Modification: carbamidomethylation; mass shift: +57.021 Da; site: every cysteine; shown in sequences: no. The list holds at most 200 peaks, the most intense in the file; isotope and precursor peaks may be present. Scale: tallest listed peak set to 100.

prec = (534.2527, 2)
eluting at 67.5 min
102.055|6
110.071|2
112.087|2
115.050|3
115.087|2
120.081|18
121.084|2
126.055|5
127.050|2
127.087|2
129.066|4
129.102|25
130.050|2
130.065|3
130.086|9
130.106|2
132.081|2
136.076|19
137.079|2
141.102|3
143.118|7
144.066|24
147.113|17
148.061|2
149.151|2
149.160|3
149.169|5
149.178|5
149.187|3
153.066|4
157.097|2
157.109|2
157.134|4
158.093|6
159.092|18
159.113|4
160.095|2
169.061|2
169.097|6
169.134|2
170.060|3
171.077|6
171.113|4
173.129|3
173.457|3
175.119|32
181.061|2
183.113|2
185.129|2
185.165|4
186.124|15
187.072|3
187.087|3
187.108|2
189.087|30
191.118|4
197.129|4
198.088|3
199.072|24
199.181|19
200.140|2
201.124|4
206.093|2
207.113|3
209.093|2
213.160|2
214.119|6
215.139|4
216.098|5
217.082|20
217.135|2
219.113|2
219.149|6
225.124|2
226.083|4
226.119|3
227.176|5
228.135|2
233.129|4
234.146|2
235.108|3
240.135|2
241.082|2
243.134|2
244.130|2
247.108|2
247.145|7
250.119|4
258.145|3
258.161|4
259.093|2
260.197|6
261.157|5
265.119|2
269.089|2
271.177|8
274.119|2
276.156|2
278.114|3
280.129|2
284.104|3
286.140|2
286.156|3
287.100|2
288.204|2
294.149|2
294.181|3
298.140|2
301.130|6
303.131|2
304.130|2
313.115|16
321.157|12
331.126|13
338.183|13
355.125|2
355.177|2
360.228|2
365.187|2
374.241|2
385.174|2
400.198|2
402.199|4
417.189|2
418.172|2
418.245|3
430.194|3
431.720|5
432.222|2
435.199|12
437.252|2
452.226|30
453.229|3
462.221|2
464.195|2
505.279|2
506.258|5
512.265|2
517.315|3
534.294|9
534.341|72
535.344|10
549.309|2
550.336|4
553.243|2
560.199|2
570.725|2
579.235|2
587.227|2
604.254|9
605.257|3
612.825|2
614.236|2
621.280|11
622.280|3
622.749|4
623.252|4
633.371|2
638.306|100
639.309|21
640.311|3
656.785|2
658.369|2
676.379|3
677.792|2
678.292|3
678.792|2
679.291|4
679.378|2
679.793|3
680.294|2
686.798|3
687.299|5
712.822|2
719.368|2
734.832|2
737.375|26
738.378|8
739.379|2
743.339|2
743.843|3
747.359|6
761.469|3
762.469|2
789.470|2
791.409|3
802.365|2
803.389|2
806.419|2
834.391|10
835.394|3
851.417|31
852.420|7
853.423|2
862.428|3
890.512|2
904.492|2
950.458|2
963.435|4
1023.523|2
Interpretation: DTNVWNYR [90%]
PTMs: none
Precursor mass error: +7.1 ppm
Bonds covered: 6 of 7
Measured neutral mass: 1066.491 Da
Matched peaks:
638.31 → y4
175.12 → y1
851.42 → y6
189.09 → a2
452.23 → y3
737.38 → y5
199.07 → b2-H2O
639.31 → y4 M+1
217.08 → b2
136.08 → Imm-Y
159.09 → Imm-W
313.12 → b3-H2O
186.12 → int NV-CO
331.13 → b3
338.18 → y2
321.16 → y2-NH3
435.20 → y3-NH3
621.28 → y4-NH3
834.39 → y6-NH3
738.38 → y5 M+1
852.42 → y6 M+1
214.12 → int NV
158.09 → y1-NH3
301.13 → int WN
216.10 → int TN
402.20 → a4
250.12 → int NY-CO
258.16 → int VW-CO
430.19 → b4
453.23 → y3 M+1
835.39 → y6-NH3 M+1
278.11 → int NY
640.31 → y4 M+2
198.09 → int TN-H2O
622.28 → y4-NH3 M+1
286.16 → int VW
853.42 → y6 M+2
400.20 → int NVW
464.20 → int WNY
112.09 → Imm-R-NH3
303.13 → a3
739.38 → y5 M+2
137.08 → Imm-Y M+1
157.11 → y1-H2O
160.10 → Imm-W M+1

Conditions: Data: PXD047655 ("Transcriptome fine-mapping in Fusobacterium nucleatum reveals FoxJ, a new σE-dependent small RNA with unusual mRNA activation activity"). The sample originates from Fusobacterium nucleatum subsp. nucleatum ATCC 23726. The sample: strain: ATCC 23726; material: cells; genome: NZ_CP028109.1. Protein cleavage by trypsin. MS instrument: Orbitrap Fusion | fragmentation: HCD.